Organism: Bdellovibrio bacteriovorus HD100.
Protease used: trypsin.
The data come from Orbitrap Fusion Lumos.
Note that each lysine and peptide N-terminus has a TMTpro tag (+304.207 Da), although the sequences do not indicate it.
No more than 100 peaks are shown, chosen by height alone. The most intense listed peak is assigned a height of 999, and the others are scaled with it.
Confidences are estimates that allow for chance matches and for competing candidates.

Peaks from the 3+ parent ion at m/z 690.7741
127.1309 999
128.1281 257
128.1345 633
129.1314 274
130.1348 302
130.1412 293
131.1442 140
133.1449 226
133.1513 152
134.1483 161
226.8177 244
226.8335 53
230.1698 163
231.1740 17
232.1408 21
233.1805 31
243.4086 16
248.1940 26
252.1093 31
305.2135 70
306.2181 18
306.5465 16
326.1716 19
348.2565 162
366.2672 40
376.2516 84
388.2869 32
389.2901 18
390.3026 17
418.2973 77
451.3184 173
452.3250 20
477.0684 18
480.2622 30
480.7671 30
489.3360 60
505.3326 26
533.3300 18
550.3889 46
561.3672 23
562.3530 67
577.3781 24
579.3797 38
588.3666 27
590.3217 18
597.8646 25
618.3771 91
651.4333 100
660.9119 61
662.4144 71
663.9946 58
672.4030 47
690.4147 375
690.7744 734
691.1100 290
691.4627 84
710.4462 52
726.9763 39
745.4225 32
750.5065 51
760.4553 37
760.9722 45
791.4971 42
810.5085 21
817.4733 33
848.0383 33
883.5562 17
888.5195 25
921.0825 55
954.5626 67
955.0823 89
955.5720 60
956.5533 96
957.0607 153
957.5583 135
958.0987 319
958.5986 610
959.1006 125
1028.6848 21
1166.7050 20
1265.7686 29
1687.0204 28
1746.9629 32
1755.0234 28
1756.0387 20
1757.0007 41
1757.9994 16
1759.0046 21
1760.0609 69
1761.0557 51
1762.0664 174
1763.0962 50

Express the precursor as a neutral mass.
With 1.00728 as the proton mass, (m/z − 1.00728) × 3 = 2069.300 Da.

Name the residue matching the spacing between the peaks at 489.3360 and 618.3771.
The residue mass of glutamate (E) is 129.0426, which matches the gap of 129.0411.

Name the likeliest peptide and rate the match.
ALEAAGAKVTVK [99%]

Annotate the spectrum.
127.1309 is reporter; 690.7744 is parent(3+); 128.1345 is reporter; 130.1348 is reporter; 130.1412 is reporter; 691.1100 is parent(3+) M+1; 129.1314 is reporter; 128.1281 is reporter; 133.1449 is reporter; 451.3184 is y1; 348.2565 is a1; 134.1483 is reporter; 133.1513 is reporter; 131.1442 is reporter; 651.4333 is y3; 618.3771 is b3; 376.2516 is b1; 305.2135 is intact tag; 660.9119 is b8(2+); 489.3360 is b2; 710.4462 is b9(2+); 750.5065 is y4; 550.3889 is y2; 760.9722 is b10(2+); 791.4971 is y10(2+); 726.9763 is y9(2+); 760.4553 is b5; 848.0383 is y11(2+); 817.4733 is b6; 888.5195 is b7; 561.3672 is int GAK; 810.5085 is b11(2+); 452.3250 is y1 M+1; 306.2181 is intact tag M+1

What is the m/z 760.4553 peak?
At m/z 760.4553: b5, corresponding to the first 5 residues (ALEAA), charge 1+.

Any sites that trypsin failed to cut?
The sequence shows 1: after K8.

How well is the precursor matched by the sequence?
Calculated m/z 690.7749 implies an error of -1.2 ppm.